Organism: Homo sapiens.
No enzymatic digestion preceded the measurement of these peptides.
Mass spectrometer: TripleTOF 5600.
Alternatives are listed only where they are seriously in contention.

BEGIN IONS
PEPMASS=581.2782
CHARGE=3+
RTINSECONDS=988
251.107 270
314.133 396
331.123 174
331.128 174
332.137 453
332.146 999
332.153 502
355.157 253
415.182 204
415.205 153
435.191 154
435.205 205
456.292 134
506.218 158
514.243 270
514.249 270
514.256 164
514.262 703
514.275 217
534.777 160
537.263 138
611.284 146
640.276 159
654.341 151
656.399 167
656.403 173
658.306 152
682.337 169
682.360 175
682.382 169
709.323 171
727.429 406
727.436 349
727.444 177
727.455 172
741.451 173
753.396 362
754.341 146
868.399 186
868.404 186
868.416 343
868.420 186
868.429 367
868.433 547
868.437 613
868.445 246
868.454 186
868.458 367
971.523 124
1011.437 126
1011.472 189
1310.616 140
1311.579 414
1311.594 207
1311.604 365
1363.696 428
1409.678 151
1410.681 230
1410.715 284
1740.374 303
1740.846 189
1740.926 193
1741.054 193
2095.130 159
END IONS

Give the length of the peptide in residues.
Residues: 16.

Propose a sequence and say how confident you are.
1. REEVPAADLSDQVPDT 99%

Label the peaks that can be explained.
y3+ +PDT 332.146
b3+ +REE 415.205
b4+ +V 514.262
b6+ +PA 682.360
b7+ +A 753.396
b8+ +D 868.416
b10++ +LS 534.777
b12+ +DQ 1311.604
b13+ +V 1410.681
y3-H2O+ 314.133
y13-NH3+ 1310.616
internal SDQ 331.128
internal PAAD 355.157

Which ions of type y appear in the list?
y3.

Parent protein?
Complement C3 (C3, Q2UVX4, Bos taurus), residues 958 to 973.

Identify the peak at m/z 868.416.
m/z 868.416, ion b8+, the first 8 residues (REEVPAAD), charge 1+.